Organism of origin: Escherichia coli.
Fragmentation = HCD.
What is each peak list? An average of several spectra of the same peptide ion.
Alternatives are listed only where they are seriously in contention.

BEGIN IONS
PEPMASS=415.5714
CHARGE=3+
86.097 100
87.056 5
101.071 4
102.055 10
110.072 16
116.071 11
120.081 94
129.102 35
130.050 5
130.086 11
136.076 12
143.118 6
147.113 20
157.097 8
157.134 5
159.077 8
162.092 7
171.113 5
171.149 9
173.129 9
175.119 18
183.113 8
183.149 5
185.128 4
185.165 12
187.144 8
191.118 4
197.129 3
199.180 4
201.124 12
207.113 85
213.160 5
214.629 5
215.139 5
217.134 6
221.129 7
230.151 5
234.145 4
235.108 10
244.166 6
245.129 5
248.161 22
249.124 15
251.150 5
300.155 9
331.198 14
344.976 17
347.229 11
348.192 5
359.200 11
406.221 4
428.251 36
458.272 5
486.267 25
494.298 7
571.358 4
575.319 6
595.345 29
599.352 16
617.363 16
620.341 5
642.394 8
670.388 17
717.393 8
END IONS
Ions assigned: 147.113: y1 +K, 234.145: y2 +S, 331.198: y3 +P, 428.251: y4 +P, 214.629: y4++, 575.319: y5 +F, 486.267: b4, 599.352: b5 +L, 670.388: b6 +A, 129.102: y1-H2O, 130.086: y1-NH3, 157.097: y3-H2O++, 458.272: a4, 571.358: a5, 642.394: a6, 86.097: imm L/I, 102.055: imm E, 120.081: imm F
Ranked matches: {"RISELAFPPSK": "high, 99%"}
Elemental formula: C57H93N15O16; Calculated mass: 1243.6925 Da; Backbone bonds with an ion: 7 of 10